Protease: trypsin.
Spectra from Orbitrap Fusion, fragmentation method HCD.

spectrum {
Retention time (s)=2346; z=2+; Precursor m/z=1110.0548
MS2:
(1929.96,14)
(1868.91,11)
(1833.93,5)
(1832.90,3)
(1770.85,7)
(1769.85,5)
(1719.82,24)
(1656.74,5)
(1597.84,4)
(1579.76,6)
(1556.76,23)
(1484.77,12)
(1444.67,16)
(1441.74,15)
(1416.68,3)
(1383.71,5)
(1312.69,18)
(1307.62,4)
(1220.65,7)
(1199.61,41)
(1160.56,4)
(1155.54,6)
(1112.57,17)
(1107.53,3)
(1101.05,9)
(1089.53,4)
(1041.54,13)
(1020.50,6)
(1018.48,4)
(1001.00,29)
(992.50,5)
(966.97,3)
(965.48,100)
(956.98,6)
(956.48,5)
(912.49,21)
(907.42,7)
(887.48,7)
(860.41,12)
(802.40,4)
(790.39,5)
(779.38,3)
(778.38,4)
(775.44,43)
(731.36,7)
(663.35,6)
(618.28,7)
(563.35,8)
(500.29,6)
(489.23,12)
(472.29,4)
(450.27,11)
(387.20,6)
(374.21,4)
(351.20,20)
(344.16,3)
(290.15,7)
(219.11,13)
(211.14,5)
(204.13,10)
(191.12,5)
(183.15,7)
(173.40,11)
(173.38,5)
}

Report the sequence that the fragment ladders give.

The neutral mass is 2218.095 Da for the 2+ precursor at m/z 1110.0548.

Stepping through the y ions from the C-terminus, beginning from water plus a proton (19.018):
y2 204.13: +185.11 = perhaps G + K (order unknown)
y3 351.20: +147.07 = F
y4 450.27: +99.07 = V
y5 563.35: +113.08 = L/I
y7 775.44: +212.09 = perhaps D + P (order unknown)
y8 912.49: +137.05 = H
y9 1041.54: +129.05 = E
y10 1112.57: +71.03 = A
y11 1199.61: +87.04 = S
y12 1312.69: +113.08 = L/I
y13 1441.74: +129.05 = E
y14 1556.76: +115.02 = D
y15 1719.82: +163.06 = Y
y16 1832.90: +113.08 = L/I
y17 1929.96: +97.06 = P
Last y ion to whole peptide (MH+): 289.14 = a stretch that the mass alone does not identify

b ladder as read from the N-terminus, with a proton (1.007) as the base:
b2 219.11: +218.10 = perhaps A + F (order unknown)
b3 290.15: +71.04 = A
b4 387.20: +97.05 = P
b5 500.29: +113.09 = L/I
b6 663.35: +163.06 = Y
b7 778.38: +115.03 = D
b8 907.42: +129.04 = E
b9 1020.50: +113.08 = L/I
b10 1107.53: +87.03 = S
b12 1307.62: +200.09 = perhaps A + E (order unknown)
b13 1444.67: +137.05 = H
b15 1656.74: +212.07 = perhaps D + P (order unknown)

Combined: [218.10 Da]APLYDELSAEH[212.07 Da]LVF[185.11 Da]. These steps give only the mass of each gap. I and L are not distinguished.

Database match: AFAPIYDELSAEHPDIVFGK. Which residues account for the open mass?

- AF: calculated 218.106, observed 218.10
- PD: calculated 212.080, observed 212.07
- GK: calculated 185.116, observed 185.11
Peptide mass: 2218.095 Da (calculated).

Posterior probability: 0.99
Peaks accounted for:
183.15: internal PI-CO
191.12: a2
204.13: y2
211.14: internal PI
219.11: b2
290.15: b3
351.20: y3
374.21: internal PIY
387.20: b4
450.27: y4
472.29: a5
489.23: internal PIYD
500.29: b5
563.35: y5
618.28: internal PIYDE
663.35: b6
731.36: internal PIYDEL
775.44: y7
778.38: b7
860.41: y15++
907.42: b8
912.49: y8
956.48: y17-H2O++
956.98: y17-H2O++ isotope
965.48: y17++
992.50: a9
1001.00: y18++
1020.50: b9
1041.54: y9
1089.53: b10-H2O
1101.05: prec-H2O++
1107.53: b10
1112.57: y10
1160.56: b11-H2O
1199.61: y11
1307.62: b12
1312.69: y12
1416.68: a13
1441.74: y13
1444.67: b13
1556.76: y14
1656.74: b15
1719.82: y15
1769.85: b16
1770.85: b16 isotope
1832.90: y16
1868.91: b17
1929.96: y17